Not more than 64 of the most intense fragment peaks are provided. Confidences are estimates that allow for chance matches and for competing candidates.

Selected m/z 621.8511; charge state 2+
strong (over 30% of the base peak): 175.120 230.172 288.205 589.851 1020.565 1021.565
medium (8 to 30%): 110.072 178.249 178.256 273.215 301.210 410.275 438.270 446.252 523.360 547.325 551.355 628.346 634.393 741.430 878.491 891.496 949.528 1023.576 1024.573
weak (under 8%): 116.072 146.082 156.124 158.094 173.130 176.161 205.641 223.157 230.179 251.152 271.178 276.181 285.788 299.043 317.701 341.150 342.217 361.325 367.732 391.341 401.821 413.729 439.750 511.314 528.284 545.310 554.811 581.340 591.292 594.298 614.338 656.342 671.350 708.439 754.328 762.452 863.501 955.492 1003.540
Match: [TMT6plex]-AHLM[Oxidation]QELR, 0.99
Modified residues: a TMT 6/10/11-plex tag on the N-terminus and oxidation on M4; Formula: C50[13C]4H92N15[15N]O15S; Calculated mass: 1241.6753 Da; Bond coverage: 7 of 7; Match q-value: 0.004; From protein: ATP-dependent DNA helicase (Dhaf_1514, B8FP41); Position in protein: 461-468; Protein's organism: Desulfitobacterium hafniense; Residues the ladder does not order: none
Marked peaks: 110.07 = imm H; 158.09 = y1-NH3+; 175.12 = y1+; 230.17 = whole tag; 271.18 = y2-NH3+; 273.22 = a1+; 288.21 = y2+; 301.21 = b1+; 410.28 = a2+; 413.73 = b5++; 438.27 = b2+; 523.36 = a3+; 528.28 = y4-NH3+; 545.31 = y4+; 551.36 = b3+; 589.85 = parent-CH4SO++; 628.35 = y5-CH4SO+; 634.39 = b4-CH4SO+; 741.43 = y6-CH4SO+; 762.45 = b5-CH4SO+; 878.49 = y7-CH4SO+; 891.50 = b6-CH4SO+; 955.49 = b6+

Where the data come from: Organism of origin: Desulfitobacterium hafniense DCB-2. Sample details: strain: DCB-2; material: cells; extract: OFF-Gel peptide fraction; fraction: 09. Protease for the digest: trypsin. Acquisition details: instrument Orbitrap Fusion Lumos, fragmentation HCD.